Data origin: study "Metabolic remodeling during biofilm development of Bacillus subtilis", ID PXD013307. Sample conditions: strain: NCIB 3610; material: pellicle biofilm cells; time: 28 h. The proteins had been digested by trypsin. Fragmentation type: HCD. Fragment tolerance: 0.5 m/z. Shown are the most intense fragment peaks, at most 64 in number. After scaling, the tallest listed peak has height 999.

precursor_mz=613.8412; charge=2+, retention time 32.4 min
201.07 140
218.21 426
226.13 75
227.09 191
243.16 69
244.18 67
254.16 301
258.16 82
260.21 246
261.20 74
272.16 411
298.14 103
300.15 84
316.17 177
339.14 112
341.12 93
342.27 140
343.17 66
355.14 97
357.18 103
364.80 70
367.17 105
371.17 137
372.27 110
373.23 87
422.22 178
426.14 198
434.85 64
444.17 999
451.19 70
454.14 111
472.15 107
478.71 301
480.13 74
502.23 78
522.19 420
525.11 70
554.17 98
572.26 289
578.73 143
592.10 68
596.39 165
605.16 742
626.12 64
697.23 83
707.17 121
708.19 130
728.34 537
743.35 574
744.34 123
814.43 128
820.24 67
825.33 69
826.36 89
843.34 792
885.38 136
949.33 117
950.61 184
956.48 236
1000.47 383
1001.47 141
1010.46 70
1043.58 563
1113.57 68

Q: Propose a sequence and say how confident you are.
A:
#1 ILDAAPQTLER, confident, 99%

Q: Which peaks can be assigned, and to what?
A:
y6 743.35
y7 +A 814.43
y8 +A 885.38
y9 +D 1000.47
y10 +L 1113.57
b2 +IL 227.09
b3 +D 342.27
prec-H2O 2+ 605.16
y6 M+1 744.34
y9 M+1 1001.47